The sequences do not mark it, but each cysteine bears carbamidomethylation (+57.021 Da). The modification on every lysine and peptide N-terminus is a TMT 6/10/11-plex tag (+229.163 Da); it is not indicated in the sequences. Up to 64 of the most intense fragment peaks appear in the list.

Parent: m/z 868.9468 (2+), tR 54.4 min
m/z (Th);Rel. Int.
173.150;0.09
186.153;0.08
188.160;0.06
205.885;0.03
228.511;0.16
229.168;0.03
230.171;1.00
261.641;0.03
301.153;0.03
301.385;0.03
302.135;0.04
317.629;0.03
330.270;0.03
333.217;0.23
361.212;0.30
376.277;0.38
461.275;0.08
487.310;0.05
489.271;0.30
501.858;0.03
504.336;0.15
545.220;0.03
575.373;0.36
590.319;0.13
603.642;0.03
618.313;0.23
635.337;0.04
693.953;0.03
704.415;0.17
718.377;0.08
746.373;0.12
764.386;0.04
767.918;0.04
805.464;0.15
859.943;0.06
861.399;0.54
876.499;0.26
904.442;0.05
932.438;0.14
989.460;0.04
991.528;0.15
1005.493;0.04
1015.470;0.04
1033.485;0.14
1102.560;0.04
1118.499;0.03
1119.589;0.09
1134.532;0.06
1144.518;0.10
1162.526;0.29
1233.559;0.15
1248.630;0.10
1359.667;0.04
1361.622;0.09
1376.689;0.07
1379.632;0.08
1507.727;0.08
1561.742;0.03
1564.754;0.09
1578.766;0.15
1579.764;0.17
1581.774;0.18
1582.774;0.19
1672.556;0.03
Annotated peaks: 230.171 [tag ion], 302.135 [int(ATE)], 333.217 [a1+], 361.212 [b1+], 376.277 [y1+], 461.275 [a2+], 487.310 [y2-NH3+], 489.271 [b2+], 504.336 [y2+], 575.373 [y3+], 590.319 [a3+], 618.313 [b3+], 704.415 [y4+], 718.377 [a4+], 746.373 [b4+], 805.464 [y5+], 859.943 [precursor-H2O++], 861.399 [b5+], 876.499 [y6+], 904.442 [a6+], 932.438 [b6+], 991.528 [y7+], 1005.493 [a7+], 1015.470 [b7-H2O+], 1033.485 [b7+], 1102.560 [y8-NH3+], 1119.589 [y8+], 1134.532 [a8+], 1144.518 [b8-H2O+], 1162.526 [b8+], 1233.559 [b9+], 1248.630 [y9+], 1359.667 [y10-NH3+], 1361.622 [b10+], 1376.689 [y10+]
Putative peptide: MQEQDATEAQK (very strong)
Modifications: only the fixed ones
Precursor mass error: -1.5 ppm
Bond coverage: 10 of 10
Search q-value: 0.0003
Taxon: Saccharomyces cerevisiae

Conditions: organism=Saccharomyces cerevisiae. The digestion used trypsin. Mass spectrometer used: Q Exactive.